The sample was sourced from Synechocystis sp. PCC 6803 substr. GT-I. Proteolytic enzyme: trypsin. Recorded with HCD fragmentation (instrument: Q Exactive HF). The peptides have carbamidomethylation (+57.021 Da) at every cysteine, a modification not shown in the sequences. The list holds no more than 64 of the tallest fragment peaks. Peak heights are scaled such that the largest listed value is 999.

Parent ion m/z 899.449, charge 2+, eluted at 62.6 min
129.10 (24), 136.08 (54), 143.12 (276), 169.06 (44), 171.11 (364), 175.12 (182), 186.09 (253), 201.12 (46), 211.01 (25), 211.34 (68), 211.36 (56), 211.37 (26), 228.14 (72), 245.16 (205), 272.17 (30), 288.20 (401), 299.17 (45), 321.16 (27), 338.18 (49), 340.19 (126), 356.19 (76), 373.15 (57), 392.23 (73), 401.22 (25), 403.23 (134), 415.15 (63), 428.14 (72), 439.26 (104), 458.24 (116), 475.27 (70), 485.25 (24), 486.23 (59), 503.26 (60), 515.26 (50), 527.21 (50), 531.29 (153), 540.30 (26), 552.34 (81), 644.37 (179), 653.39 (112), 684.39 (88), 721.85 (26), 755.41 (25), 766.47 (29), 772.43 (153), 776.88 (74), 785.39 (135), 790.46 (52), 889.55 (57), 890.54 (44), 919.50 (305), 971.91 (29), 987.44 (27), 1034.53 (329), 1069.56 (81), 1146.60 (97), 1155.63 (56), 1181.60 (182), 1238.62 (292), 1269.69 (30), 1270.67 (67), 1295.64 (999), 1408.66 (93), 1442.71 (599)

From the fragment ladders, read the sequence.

At charge 2+, a precursor m/z of 899.449 gives a neutral mass of 1796.883 Da.

Reading from the C-terminal end, the y series starts at water plus a proton (19.018):
y1 175.12: +156.10 = R
y2 288.20: +113.08 = L/I
y3 403.23: +115.03 = D
y4 531.29: +128.06 = Q
y5 644.37: +113.08 = L/I
y6 772.43: +128.06 = Q
y7 919.50: +147.07 = F
y8 1034.53: +115.03 = D
y9 1181.60: +147.07 = F
y10 1238.62: +57.02 = G
y11 1295.64: +57.02 = G
y12 1442.71: +147.07 = F
Spacing between the final y ion and MH+: 355.18 = a gap, left open

b series, read from the N-terminus, beginning at a proton (1.007):
b2 171.11: +170.10 = perhaps A + V, or G + L/I (order unknown)
b3 228.14: +57.03 = G
b4 356.19: +128.05 = Q
b5 503.26: +147.07 = F

That gives [gap 170.10]GQFGGFDFQLQDLR; these steps do not settle the rest. I and L are not distinguished.

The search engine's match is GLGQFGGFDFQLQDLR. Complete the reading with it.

GL weighs 170.106, for the gap of 170.10.
Its calculated mass is 1796.885 Da, and the precursor gives 1796.883.

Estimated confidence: 0.99
Annotation:
  143.12 a2+
  171.11 b2+
  175.12 y1+
  186.09 int GQ
  228.14 b3+
  288.20 y2+
  299.17 int LGQ
  338.18 b4-H2O+
  356.19 b4+
  403.23 y3+
  475.27 a5+
  485.25 b5-H2O+
  486.23 b5-NH3+
  503.26 b5+
  531.29 y4+
  644.37 y5+
  721.85 y12++
  755.41 y6-NH3+
  772.43 y6+
  776.88 y13-H2O++
  919.50 y7+
  1034.53 y8+
  1181.60 y9+
  1238.62 y10+
  1295.64 y11+
  1442.71 y12+